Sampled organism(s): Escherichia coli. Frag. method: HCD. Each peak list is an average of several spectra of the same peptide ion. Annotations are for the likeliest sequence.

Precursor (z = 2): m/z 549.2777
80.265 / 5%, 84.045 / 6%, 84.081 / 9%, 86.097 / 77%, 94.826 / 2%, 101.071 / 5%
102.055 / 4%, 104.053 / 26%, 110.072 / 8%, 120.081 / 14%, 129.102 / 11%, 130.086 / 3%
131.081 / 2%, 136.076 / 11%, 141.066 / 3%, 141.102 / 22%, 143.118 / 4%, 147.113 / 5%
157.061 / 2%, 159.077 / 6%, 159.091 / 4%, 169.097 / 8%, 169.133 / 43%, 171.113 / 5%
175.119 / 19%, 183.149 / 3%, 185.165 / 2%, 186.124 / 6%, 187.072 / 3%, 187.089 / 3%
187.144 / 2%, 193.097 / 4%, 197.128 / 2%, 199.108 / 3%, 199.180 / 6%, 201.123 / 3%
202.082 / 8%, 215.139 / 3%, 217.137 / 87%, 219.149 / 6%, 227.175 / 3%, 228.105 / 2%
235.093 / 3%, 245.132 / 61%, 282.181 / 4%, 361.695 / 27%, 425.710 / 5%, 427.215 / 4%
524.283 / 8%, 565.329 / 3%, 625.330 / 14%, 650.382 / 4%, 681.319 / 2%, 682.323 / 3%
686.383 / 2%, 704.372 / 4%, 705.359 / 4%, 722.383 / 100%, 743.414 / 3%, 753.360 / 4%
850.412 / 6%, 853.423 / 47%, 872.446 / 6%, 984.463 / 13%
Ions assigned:
* 86.097 = imm L/I
* 104.053 = imm M
* 136.076 = imm Y
* 171.113 = internal PT-CO
* 175.119 = y1
* 199.108 = internal PT
* 217.137 = a2
* 245.132 = b2
* 361.695 = y6++
* 427.215 = y7++
* 524.283 = y4
* 625.330 = y5
* 704.372 = y6-H2O
* 705.359 = y6-NH3
* 722.383 = y6
* 853.423 = y7
* 984.463 = y8
Possible sequences: {"IMMPTSYVR": "very high, 99%"}
Elemental formula: C48H80N12O13S2
Calculated mass: 1096.5409 Da
Explained intensity: 65%
Bond coverage: 6 of 8
Organism: Escherichia coli